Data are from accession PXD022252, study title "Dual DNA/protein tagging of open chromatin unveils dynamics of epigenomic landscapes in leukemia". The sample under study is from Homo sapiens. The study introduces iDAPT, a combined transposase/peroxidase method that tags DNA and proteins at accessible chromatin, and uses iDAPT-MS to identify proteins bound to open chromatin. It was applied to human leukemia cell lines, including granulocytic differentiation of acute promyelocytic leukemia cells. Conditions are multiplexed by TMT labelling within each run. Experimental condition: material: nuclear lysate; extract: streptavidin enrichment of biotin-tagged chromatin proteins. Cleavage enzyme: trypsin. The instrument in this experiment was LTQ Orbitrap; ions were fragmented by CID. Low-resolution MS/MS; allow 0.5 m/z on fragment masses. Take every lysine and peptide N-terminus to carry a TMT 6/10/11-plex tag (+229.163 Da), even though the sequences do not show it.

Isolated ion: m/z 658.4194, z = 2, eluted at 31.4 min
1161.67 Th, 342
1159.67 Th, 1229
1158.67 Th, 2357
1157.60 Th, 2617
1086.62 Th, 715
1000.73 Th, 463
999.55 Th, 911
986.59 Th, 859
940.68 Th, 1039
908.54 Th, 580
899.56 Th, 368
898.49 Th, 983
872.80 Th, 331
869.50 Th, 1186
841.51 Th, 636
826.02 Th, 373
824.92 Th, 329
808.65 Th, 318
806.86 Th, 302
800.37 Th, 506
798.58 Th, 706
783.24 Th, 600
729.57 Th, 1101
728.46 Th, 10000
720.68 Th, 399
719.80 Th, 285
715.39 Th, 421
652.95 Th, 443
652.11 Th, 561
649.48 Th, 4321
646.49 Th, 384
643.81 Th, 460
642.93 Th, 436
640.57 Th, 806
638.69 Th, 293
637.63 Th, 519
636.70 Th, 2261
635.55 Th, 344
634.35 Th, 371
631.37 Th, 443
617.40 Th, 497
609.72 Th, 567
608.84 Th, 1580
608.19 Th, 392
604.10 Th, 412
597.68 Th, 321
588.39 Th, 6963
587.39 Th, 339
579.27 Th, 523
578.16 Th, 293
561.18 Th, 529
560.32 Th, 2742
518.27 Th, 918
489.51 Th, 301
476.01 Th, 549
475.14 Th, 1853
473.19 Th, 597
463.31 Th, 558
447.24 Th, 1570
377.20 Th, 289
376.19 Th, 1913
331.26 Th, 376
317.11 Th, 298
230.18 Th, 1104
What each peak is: 728.46 (y5), 588.39 (b4), 649.48 (precursor-H2O++), 560.32 (a4), 376.19 (y1), 475.14 (b3), 447.24 (y2 or a3), 869.50 (b7), 729.57 (y5 13C), 940.68 (b8), 898.49 (y7), 518.27 (y3), 999.55 (y8), 798.58 (b6), 476.01 (b3 13C), 1000.73 (y8 13C), 631.37 (y4), 899.56 (y7 13C), 317.11 (b1), 377.20 (y1 13C)
Rank 1: STGLPLAAK
Certainty: 99%
Calculated monoisotopic mass: 1314.8277 Da; Intensity explained: 58%; Bonds covered: 8 of 8; Protein match: Myosin light chain kinase 3 (MYLK3, Q32MK0); Residues: 536-544; Taxon: Homo sapiens